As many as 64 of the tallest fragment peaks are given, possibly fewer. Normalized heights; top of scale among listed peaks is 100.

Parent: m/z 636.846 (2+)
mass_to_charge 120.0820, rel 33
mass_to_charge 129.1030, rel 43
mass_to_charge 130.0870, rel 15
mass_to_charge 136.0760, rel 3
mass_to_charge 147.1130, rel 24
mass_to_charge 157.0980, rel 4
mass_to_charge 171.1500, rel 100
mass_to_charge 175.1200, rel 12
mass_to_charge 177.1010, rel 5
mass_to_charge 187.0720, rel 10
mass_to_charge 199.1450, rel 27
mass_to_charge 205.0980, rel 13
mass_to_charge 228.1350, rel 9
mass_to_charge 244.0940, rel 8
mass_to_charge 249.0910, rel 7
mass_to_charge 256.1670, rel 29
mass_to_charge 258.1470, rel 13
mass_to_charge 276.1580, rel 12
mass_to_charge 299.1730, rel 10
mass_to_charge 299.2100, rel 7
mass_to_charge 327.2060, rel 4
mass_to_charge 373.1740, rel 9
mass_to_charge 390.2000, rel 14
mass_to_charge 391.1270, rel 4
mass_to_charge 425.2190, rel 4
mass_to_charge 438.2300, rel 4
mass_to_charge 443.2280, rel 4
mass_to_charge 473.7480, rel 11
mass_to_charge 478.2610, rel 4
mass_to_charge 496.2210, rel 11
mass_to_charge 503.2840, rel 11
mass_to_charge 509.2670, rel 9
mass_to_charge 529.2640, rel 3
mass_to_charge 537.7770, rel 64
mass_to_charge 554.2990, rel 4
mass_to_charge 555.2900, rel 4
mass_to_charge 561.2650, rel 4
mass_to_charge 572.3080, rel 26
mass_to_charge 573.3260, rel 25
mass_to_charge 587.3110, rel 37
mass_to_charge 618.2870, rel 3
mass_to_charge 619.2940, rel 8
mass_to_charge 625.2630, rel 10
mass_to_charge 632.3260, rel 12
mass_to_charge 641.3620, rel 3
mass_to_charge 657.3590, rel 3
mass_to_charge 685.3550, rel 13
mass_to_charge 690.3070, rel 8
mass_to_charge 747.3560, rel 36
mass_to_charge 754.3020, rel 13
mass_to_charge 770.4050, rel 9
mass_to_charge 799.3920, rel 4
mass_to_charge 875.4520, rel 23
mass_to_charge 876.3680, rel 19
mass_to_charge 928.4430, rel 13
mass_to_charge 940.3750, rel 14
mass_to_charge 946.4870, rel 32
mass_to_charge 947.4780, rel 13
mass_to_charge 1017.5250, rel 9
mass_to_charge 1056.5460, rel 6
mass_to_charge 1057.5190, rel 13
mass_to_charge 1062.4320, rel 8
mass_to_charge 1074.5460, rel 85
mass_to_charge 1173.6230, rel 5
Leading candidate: VVGAAKDEINEK (confident, 99%)
Modified residues: none | Formula: C54H93N15O20 | Intensity explained: 70% | Bond coverage: 11 of 11 | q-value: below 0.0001 | Taxon: Arabidopsis thaliana | Neutral mass: 1271.677 Da
Matched peaks: y(1)-H2O (129.1030); y(1)-NH3 (130.0870); y(1) (147.1130); int VG (157.0980); a(2) (171.1500); b(2) (199.1450); int IN (228.1350); int NE (244.0940); b(3) (256.1670); y(2)-H2O (258.1470); y(2) (276.1580); int VGAA (299.1730); a(4) (299.2100); b(4) (327.2060); y(3)-NH3 (373.1740); y(3) (390.2000); y(7)^2 (438.2300); y(8)^2 (473.7480); y(4) (503.2840); y(9)^2 (509.2670); y(10)-NH3^2 (529.2640); y(10)^2 (537.7770); y(11)^2 (587.3110); y(5) (632.3260); b(7) (641.3620); y(6) (747.3560); b(8) (770.4050); y(7) (875.4520); y(8) (946.4870); y(9) (1017.5250); y(10)-H2O (1056.5460); y(10)-NH3 (1057.5190); y(10) (1074.5460); y(11) (1173.6230)

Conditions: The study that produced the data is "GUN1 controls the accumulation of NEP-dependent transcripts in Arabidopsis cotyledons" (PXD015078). Sampled organism(s): Arabidopsis thaliana. Sample conditions: strain: Col-0; genotype: wild type; material: seedlings (cotyledons); treatment: none (no lincomycin); time: 6 days after sowing; extract: soluble protein fraction. Digestion was done with trypsin. Tandem mass spectra were obtained on Q Exactive.